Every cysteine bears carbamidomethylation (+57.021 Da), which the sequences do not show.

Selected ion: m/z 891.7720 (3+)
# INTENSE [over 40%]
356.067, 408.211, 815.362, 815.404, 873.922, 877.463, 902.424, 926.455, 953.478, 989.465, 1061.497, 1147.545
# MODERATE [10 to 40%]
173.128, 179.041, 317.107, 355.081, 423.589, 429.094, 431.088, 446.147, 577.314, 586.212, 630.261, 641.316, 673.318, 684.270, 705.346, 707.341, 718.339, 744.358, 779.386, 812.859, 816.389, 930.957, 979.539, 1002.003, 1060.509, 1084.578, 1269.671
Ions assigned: b3 317.107 | y8²⁺ 408.211 | b4 446.147 | b14-H2O²⁺ 705.346 | y7 718.339 | y8 815.404 | y18²⁺ 873.922 | b18-H2O²⁺ 877.463 | y9 902.424 | y10 989.465 | y11 1060.509 | y12 1147.545 | b12 1269.671
Assignment: SNDEILAAIRGESAVSASSPTGNEAAR
Estimated probability: 0.90
Modified residues: none
Cleavages seen: 10 of 26
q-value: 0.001
Precursor neutral mass: 2672.294 Da
Stretches of unproven order: S1-D3, I5-I9, R10-E12, S13-V15, T21-R27

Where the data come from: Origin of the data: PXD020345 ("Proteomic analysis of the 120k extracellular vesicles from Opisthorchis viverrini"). The sample was sourced from Opisthorchis viverrini. The sample: material: 120k extracellular vesicles from adult worm excretory/secretory products; medium: RPMI 1640 with 1% glucose; extract: intravesicular cargo proteins (sonication release); fraction: gel slice 2. Protein digestion was performed with trypsin. Data were collected on TripleTOF 6600.